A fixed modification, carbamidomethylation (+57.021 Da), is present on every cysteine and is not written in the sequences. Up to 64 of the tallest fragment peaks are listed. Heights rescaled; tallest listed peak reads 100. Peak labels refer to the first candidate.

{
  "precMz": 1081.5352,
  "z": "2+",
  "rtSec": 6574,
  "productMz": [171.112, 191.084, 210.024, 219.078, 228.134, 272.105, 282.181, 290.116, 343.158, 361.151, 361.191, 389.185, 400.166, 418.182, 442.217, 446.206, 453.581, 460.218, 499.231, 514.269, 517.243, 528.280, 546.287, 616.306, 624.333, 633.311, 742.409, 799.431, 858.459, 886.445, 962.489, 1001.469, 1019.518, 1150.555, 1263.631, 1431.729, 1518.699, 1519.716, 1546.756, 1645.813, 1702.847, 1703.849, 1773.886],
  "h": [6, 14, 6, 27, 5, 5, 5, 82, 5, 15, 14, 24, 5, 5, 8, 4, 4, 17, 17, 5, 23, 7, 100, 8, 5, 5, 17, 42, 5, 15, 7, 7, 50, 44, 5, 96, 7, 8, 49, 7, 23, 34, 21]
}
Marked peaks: 546.287: y5, 742.409: y7, 799.431: y8, 962.489: y9, 1019.518: y10, 1150.555: y11, 1263.631: y12, 1431.729: y14, 1546.756: y15, 1645.813: y16, 1702.847: y17, 1773.886: y18, 219.078: b2, 290.116: b3, 389.185: b4, 460.218: b5, 517.243: b6, 616.306: b7, 528.280: y5-H2O, 272.105: b3-H2O, 442.217: b5-H2O, 499.231: b6-H2O, 191.084: a2, 361.191: a4, 171.112: internal AV, 228.134: internal VAG, 282.181: internal PAI, 343.158: internal AGVD, 1703.849: y17 iso1
Likeliest peptide: SMAVAGVDPAIMGYGPVPSTNK
How sure: 99%
Modifications: none
Chemical formula: C94H152N24O30S2
Monoisotopic mass: 2161.0548 Da
Precursor mass error: +0.5 ppm
Intensity explained: 89%
Bonds covered: 14 of 21
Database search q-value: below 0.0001
Protein: 3-ketoacyl-CoA thiolase (fadA, Q9HZJ3)
Residues: 273-294
Species: Pseudomonas aeruginosa
Order not fixed by the main ion series: S1-M2, P9-A10, P16-V17, P18-K22

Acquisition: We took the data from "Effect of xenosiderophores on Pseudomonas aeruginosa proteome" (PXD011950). Species sampled: Pseudomonas aeruginosa PAO1. Experimental condition: strain: PAO1; material: cell lysate; medium: iron-starvation medium. The peptides come from proteins digested with trypsin. MS instrument: Q Exactive.